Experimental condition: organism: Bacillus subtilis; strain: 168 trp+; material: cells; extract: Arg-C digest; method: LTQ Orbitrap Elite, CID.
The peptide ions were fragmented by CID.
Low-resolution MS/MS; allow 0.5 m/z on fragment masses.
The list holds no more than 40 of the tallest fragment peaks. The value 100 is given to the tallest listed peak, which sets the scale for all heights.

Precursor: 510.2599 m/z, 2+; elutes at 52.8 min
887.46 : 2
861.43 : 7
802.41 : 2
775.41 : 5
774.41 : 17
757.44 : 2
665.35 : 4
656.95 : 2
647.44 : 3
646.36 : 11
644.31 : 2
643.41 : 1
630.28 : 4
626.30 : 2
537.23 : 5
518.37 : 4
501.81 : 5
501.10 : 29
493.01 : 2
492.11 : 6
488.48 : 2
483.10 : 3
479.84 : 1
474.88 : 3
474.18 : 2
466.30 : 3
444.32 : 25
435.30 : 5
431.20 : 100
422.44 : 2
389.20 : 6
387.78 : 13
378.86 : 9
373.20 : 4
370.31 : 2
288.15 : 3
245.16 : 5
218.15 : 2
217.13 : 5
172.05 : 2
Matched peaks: {"y_8(2+)": 431.20, "b_5-NH3": 466.30, "y_9(2+)": 474.88, "b_5": 483.10, "p-H2O(2+)": 501.10, "y_5": 537.23, "y_6": 665.35, "a_8": 774.41, "b_8": 802.41, "y_8": 861.43}
Suggested sequence: ASPVQGFDAK (confidence 0.99)
Modified residues: none | Molecular formula: C45H70N12O15 | Monoisotopic mass: 1018.5084 Da | Mass error: -3.0 ppm | Intensity explained: 56% | Observed mass: 1018.505 Da | Order not shown by the fragments: P3-V4, G6-D8, A9-K10